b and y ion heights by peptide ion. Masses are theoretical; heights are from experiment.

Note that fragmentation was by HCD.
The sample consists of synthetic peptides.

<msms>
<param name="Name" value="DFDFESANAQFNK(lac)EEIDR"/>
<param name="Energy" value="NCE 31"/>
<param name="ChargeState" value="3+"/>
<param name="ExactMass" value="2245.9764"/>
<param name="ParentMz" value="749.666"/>
<masses>175.119 263.103 290.146 331.161 378.130 403.230 431.219 532.273 561.775 654.241 661.315 661.323 797.379 812.310 861.431 935.434 975.474 992.948 997.390 1066.482 1122.543 1250.601 1321.638 1506.718</masses>
<heights>1000 397 403 206 519 126 59 339 64 96 769 769 23 163 233 74 530 151 56 14 402 20 75 35</heights>
<label>"y1" "b2" "y2" "y5++" "b3" "y3" "y6++" "y4" "y8++" "b5" "y5" "y10++" "y13++" "b7" "y6" "y15++" "y7" "y16++" "b9" "y17++" "y8" "y9" "y10" "y12"</label>
</msms>

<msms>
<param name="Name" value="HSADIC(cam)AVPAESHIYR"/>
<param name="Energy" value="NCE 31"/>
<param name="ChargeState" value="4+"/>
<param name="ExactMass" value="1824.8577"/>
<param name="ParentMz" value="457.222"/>
<masses>175.119 225.098 296.135 324.835 338.182 342.642 378.161 411.162 427.695 438.222 451.266 486.749 524.246 536.283 551.256 571.801 588.325 675.357 684.277 755.314 804.400 875.437 972.490</masses>
<heights>238 75 43 95 56 31 281 313 17 185 46 1000 201 65 11 42 107 182 62 271 255 206 110</heights>
<label>"y1" "b2" "b3" "y8+++" "y2" "b6++" "b7++" "b4" "b8++" "y7++" "y3" "y8++" "b5" "y9++" "b15+++" "y10++" "y4" "y5" "b6" "b7" "y6" "y7" "y8"</label>
</msms>

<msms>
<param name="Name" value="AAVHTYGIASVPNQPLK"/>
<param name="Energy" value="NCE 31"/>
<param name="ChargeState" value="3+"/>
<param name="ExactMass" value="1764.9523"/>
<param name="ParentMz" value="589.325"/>
<masses>143.081 147.113 242.150 260.197 300.179 348.706 357.250 379.209 442.735 485.308 486.251 562.327 584.311 599.351 643.320 696.404 700.341 705.362 753.889 795.472 812.446 813.425 882.504 884.462 1070.563 1506.770</masses>
<heights>67 315 209 95 14 375 129 380 76 93 69 6 107 52 75 1000 283 41 24 19 14 277 10 163 37 18</heights>
<label>"b2" "y1" "b3" "y2" "y5++" "y6++" "y3" "b4" "b9++" "y4" "b10++" "y11++" "b12++" "y5" "b6" "y6" "b7" "b14++" "b15++" "y7" "y15++" "b8" "y8" "b9" "b11" "b15"</label>
</msms>

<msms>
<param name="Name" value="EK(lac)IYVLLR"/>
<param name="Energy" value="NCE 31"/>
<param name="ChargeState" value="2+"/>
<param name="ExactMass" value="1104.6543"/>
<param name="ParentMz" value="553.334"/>
<masses>175.119 250.681 288.203 330.166 388.755 401.287 443.250 466.279 488.813 500.355 663.419 705.382 776.503 976.619</masses>
<heights>302 1 135 330 8 337 60 15 12 388 1000 7 917 11</heights>
<label>"y1" "y4++" "y2" "b2" "y6++" "y3" "b3" "b7++" "y7++" "y4" "y5" "b5" "y6" "y7"</label>
</msms>

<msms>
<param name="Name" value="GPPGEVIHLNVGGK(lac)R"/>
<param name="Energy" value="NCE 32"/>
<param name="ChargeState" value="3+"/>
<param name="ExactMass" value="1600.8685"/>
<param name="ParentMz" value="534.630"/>
<masses>155.081 175.119 252.134 294.677 309.156 351.698 375.235 432.257 438.198 450.751 476.770 489.278 507.772 533.312 537.267 557.306 582.846 588.346 647.367 675.878 702.389 724.404 787.410 815.473 952.532 1065.616 1164.685 1227.648 1293.727 1350.749</masses>
<heights>580 339 27 6 2 2 45 22 19 10 124 133 39 43 4 12 51 70 32 124 192 1000 18 143 258 113 13 2 4 5</heights>
<label>"b2" "y1" "b3" "y5++" "b4" "y6++" "y2" "y3" "b5" "b9++" "y8++" "y4" "b10++" "y9++" "b6" "b11++" "y10++" "y5" "y11++" "y12++" "y6" "y13++" "b8" "y7" "y8" "y9" "y10" "b13" "y11" "y12"</label>
</msms>

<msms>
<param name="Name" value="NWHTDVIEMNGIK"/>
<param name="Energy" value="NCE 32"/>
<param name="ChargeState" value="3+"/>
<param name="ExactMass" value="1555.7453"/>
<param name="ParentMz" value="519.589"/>
<masses>147.113 159.113 260.197 281.655 301.130 317.218 327.635 377.169 402.718 431.261 438.188 498.233 539.236 560.289 562.302 628.819 649.285 654.263 691.344 753.331 804.428 866.416 903.497 1119.571 1126.499</masses>
<heights>539 37 140 22 33 555 236 14 29 114 176 107 103 29 355 42 77 426 1000 500 238 34 20 23 8</heights>
<label>"y1" "y3++" "y2" "y5++" "b2" "y3" "b5++" "b6++" "y7++" "y4" "b3" "b8++" "b4" "y10++" "y5" "y11++" "b11++" "b5" "y6" "b6" "y7" "b7" "y8" "y10" "b9"</label>
</msms>

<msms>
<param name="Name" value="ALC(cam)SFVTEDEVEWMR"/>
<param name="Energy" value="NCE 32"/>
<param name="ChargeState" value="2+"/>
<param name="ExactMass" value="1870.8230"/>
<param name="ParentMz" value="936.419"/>
<masses>175.119 185.128 306.159 345.159 432.191 492.239 547.235 579.260 621.281 678.328 720.350 849.392 964.419 1093.462 1152.488 1194.510 1293.578 1440.646 1527.678 1687.709</masses>
<heights>292 260 163 230 41 107 31 24 110 55 106 258 226 186 39 1000 456 124 163 115</heights>
<label>"y1" "b2" "y2" "b3" "b4" "y3" "y8++" "b5" "y4" "b6" "y5" "y6" "y7" "y8" "b10" "y9" "y10" "y11" "y12" "y13"</label>
</msms>